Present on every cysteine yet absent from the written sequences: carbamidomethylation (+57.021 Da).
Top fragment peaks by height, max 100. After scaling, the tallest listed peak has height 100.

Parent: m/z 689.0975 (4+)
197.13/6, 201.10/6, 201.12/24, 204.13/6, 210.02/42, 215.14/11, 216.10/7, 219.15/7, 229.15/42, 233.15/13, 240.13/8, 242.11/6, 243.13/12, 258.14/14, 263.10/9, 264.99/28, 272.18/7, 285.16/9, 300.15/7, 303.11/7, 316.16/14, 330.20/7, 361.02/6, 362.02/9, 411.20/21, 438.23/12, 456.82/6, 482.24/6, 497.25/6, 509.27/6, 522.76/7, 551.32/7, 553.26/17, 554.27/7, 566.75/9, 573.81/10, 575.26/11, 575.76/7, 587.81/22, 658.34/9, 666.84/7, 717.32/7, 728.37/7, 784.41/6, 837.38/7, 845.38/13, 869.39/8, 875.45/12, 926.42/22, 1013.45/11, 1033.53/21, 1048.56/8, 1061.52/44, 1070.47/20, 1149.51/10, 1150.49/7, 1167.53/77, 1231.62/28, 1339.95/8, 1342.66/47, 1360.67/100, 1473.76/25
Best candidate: QRPGHGLEWIGEILPGSGTTNYNEK
Estimated confidence: secure, 99%
Competing matches: none in contention
PTMs: none
Intensity explained: 60%
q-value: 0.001
Precursor neutral mass: 2752.361 Da
Order taken from the database: Q1-R2, P3-E8, T19-N21, Y22-K25
Fragment annotation:
| m/z | ion |
|---|---|
| 553.26 | y4 |
| 869.39 | y7 |
| 926.42 | y8 |
| 1013.45 | y9 |
| 1070.47 | y10 |
| 1167.53 | y11 |
| 285.16 | b2 |
| 875.45 | b8 |
| 438.23 | b8++ |
| 1061.52 | b9 |
| 587.81 | b10++ |
| 1231.62 | b11 |
| 1360.67 | b12 |
| 1473.76 | b13 |
| 258.14 | y2-H2O |
| 1149.51 | y11-H2O |
| 1150.49 | y11-NH3 |
| 575.26 | y11-H2O++ |
| 575.76 | y11-NH3++ |
| 522.76 | b9-NH3++ |
| 1342.66 | b12-H2O |
| 728.37 | b13-H2O++ |
| 1033.53 | a9 |
| 215.14 | internal LE-CO |
| 216.10 | internal TN |
| 242.11 | internal PGS |
| 243.13 | internal LE |
| 300.15 | internal GLE |

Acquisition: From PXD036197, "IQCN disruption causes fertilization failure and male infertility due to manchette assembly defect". organism=Mus musculus. Sample conditions: strain: C57BL/6J; material: testis; time: 8 weeks of age; extract: calmodulin immunoprecipitation eluate. Digestion enzyme: trypsin. Measurements were performed with Q Exactive HF as the instrument. Charge deconvolution was applied to those fragments whose charge was readable.